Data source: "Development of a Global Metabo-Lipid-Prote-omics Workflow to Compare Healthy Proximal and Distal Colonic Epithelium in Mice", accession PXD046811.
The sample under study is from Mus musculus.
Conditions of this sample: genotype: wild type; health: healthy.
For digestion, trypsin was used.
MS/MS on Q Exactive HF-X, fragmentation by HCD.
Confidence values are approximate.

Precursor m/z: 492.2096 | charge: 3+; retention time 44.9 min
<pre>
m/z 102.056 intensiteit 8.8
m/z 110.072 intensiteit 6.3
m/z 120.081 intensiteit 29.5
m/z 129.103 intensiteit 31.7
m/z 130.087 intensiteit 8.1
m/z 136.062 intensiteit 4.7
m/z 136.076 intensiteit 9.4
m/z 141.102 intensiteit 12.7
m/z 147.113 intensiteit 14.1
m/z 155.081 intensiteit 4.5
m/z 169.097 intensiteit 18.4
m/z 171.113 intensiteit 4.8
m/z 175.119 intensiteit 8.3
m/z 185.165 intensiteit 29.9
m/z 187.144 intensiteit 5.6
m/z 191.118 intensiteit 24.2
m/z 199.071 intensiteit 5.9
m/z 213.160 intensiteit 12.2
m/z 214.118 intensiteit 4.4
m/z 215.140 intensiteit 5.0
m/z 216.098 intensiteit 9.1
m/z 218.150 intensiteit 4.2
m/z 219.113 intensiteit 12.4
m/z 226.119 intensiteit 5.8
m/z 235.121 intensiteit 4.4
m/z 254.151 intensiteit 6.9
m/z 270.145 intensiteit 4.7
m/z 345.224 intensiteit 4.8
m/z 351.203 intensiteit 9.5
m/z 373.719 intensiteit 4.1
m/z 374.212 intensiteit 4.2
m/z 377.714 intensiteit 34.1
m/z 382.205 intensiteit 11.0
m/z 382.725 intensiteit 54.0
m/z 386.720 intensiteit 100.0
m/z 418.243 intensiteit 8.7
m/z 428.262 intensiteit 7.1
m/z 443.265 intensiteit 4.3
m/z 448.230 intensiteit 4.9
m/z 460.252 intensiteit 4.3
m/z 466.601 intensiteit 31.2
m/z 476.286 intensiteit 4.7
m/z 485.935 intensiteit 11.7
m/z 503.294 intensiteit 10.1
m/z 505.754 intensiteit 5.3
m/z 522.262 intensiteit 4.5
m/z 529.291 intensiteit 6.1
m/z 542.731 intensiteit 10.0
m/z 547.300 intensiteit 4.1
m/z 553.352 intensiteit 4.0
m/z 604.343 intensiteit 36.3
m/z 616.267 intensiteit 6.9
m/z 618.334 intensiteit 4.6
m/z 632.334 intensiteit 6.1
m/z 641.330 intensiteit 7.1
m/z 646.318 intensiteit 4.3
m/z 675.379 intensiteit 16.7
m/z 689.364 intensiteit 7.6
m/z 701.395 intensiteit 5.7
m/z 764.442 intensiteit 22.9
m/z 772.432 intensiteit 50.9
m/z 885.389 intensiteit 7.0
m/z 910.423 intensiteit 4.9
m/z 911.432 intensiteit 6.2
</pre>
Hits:
* NEFDKLM[+15.9949]C[+57.0215]NC[+57.0215]K (fairly high, 90%)
Modified residues: oxidation on M7, carbamidomethylation on C8 and carbamidomethylation on C10 | Formula: C59H95N17O21S3 | Monoisotopic mass: 1473.6051 Da | Precursor mass error: +1.3 ppm | Cleavages seen: 3 of 10 | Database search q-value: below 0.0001 | Precursor neutral mass: 1473.607 Da
Matched peaks:
102.056,imm. E
120.081,imm. F
129.103,y1-H2O
130.087,y1-NH3
147.113,y1
216.098,a2
542.731,y8²⁺
616.267,y9²⁺
Apparently also in the isolation window: LVPATSVAAR (2+, m/z 492.80): y1 175.119, b2 213.160, y5 503.294, y6 604.343, y7 675.379, y8 772.432